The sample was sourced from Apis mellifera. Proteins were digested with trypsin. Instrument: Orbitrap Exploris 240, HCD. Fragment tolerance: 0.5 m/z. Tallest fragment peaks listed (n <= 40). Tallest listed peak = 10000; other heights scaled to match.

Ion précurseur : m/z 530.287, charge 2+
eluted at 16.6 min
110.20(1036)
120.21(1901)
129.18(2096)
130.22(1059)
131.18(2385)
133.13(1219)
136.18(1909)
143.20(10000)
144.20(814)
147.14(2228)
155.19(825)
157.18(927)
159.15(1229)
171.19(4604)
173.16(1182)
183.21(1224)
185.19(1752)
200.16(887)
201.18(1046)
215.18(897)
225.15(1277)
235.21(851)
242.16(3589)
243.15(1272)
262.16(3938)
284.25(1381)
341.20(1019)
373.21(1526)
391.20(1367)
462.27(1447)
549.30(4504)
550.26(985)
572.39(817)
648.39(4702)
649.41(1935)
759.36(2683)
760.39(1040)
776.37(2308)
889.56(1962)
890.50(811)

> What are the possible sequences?
GILQVSAEDK
Confidence in the match: 99%

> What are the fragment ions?
y1-H2O: 129.18
a2: 143.20
y1: 147.14
b2: 171.19
y2: 262.16
b3: 284.25
y3-H2O: 373.21
y3: 391.20
y4: 462.27
y5: 549.30
y5 13C: 550.26
y6: 648.39
y6 13C: 649.41
y7-NH3: 759.36
y7-NH3 13C: 760.39
y7: 776.37
y8: 889.56
y8 13C: 890.50